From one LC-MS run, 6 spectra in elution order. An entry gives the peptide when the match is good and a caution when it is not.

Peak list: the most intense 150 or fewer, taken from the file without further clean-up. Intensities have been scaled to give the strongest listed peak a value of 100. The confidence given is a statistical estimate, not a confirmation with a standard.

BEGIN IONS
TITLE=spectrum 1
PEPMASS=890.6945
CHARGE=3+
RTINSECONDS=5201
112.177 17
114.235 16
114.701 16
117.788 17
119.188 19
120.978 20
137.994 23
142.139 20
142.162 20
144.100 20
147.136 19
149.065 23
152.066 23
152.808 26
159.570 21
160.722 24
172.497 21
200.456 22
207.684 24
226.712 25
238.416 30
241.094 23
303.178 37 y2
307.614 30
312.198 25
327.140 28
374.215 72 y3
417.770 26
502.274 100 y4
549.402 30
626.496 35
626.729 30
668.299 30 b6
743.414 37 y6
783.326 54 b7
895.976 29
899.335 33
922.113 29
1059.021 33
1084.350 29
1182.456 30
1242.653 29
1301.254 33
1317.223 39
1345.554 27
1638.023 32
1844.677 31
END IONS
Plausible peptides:
#1 RPSPDDDLT[Phospho]DEDNDDM[Oxidation]QLQAQR, 0.90
Calculated monoisotopic mass: 2669.0548 Da
Protein match: E3 ubiquitin-protein ligase NEDD4 (Nedd4, P46935)
Stretches of unproven order: R1-D6, L8-M16, Q17-L18, Q21-R22

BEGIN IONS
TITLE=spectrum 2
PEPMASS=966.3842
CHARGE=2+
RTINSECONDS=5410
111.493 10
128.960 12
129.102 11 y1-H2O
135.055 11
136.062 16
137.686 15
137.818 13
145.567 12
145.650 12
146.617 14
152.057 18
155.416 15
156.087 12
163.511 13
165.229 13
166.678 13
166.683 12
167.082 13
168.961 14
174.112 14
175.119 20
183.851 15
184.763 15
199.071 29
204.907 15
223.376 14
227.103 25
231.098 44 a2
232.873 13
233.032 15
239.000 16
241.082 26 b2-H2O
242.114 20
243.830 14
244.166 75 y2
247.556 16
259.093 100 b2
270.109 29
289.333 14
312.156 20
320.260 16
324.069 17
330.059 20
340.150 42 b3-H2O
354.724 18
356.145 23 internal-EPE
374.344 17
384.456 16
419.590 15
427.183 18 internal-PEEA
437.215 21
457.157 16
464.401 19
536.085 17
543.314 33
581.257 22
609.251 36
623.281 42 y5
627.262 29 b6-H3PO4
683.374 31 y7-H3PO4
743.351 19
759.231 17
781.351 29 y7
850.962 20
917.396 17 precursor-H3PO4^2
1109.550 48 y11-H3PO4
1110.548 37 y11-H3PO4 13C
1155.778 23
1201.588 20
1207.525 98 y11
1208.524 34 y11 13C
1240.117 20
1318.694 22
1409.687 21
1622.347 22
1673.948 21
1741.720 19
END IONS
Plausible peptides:
#1 EEVAS[Phospho]EPEEAASPTT[Phospho]PK, 0.60
#2 EEVAS[Phospho]EPEEAAS[Phospho]PTTPK, 0.25
#3 EEVAS[Phospho]EPEEAASPT[Phospho]TPK, 0.05
Protein match: Nucleolar protein 56 (Nop56, Q9D6Z1)

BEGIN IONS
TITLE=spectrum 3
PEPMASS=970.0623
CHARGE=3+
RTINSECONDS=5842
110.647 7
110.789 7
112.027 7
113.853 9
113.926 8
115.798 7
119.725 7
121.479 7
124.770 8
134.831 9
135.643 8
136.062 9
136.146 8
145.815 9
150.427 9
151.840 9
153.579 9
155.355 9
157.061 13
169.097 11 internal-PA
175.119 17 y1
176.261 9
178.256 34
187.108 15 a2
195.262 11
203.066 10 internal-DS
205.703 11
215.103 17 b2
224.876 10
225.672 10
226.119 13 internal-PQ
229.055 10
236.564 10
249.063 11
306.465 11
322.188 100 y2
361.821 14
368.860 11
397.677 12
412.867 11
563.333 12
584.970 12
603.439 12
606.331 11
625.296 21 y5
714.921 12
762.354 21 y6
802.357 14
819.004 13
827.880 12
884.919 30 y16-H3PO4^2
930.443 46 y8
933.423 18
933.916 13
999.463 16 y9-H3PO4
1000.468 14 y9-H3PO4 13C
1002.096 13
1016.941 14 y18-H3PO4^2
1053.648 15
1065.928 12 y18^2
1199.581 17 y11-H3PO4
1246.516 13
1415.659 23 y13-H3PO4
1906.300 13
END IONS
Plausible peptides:
#1 VDSSTNSSPS[Phospho]PQQSESLS[Phospho]PAHTSDFR, 0.85
Calculated monoisotopic mass: 2907.1597 Da
Protein match: B-cell CLL/lymphoma 7 protein family member B (Bcl7b, Q921K9)
Stretches of unproven order: V1-D2, S3-S8, P9-S18, P19-A20, T22-D24

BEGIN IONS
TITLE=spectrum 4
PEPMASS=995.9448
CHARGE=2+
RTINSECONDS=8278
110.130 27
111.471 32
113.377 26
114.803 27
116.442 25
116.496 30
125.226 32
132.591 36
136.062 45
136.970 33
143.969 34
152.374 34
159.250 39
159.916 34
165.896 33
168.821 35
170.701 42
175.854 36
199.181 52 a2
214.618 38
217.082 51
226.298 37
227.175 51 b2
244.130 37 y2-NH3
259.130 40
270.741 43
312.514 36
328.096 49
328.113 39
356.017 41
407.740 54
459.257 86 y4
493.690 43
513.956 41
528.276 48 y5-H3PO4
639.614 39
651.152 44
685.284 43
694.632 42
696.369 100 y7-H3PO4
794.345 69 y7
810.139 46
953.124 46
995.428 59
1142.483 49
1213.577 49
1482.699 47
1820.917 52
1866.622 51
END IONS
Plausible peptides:
#1 ILDTSSLT[Phospho]QSAPAS[Phospho]PTNK, 0.20
#2 ILDTSSLTQS[Phospho]APAS[Phospho]PTNK, 0.10
#3 ILDTSS[Phospho]LTQSAPAS[Phospho]PTNK, 0.10
#4 ILDTS[Phospho]SLTQSAPAS[Phospho]PTNK, 0.05

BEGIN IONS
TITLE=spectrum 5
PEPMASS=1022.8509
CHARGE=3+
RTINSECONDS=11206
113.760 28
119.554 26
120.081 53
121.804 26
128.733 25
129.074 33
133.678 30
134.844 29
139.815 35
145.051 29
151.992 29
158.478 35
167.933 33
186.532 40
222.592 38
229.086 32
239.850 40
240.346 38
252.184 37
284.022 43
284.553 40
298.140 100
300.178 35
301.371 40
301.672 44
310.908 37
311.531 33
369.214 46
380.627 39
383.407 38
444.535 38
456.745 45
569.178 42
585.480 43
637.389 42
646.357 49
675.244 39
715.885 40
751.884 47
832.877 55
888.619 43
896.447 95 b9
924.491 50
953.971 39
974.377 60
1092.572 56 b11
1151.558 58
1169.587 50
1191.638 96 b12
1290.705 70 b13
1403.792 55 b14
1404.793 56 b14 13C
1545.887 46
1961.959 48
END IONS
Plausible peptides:
#1 ASALSEHISPVVVIPAEVSS[Phospho]PDSEPVLEK, 0.40
#2 ASALSEHISPVVVIPAEVS[Phospho]SPDSEPVLEK, 0.10
#3 ASALSEHISPVVVIPAEVSSPDS[Phospho]EPVLEK, 0.10

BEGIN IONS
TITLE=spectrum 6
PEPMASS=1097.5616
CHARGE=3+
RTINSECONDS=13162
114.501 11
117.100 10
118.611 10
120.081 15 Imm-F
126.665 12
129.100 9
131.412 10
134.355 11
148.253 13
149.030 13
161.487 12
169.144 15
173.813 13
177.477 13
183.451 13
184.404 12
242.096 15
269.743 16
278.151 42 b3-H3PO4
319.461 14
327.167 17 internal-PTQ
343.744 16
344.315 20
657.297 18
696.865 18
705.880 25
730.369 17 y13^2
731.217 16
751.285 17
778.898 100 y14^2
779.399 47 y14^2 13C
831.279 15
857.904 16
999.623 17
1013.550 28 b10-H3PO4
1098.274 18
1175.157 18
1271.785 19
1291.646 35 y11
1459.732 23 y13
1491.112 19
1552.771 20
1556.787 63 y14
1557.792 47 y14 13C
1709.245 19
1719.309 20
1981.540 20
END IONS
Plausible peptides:
#1 T[Phospho]PPPPSPLPFPTQAILPPAPSSYFSHPTIR, 0.40
#2 TPPPPS[Phospho]PLPFPTQAILPPAPSSYFSHPTIR, 0.15

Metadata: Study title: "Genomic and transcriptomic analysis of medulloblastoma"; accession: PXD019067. Species sampled: Mus musculus. Primary cerebellar neural progenitor cells, trypsin digestion, phosphopeptide analysis; nano-LC (EASY-nLC 1200, PepMap C18, 260 min gradient) on Orbitrap Fusion Lumos, data-dependent HCD MS/MS, label-free; PEAKS Studio 8.5. The sample: material: cerebellar neural progenitor cells (primary culture); extract: phosphopeptides. The protein sample was treated with trypsin for digestion.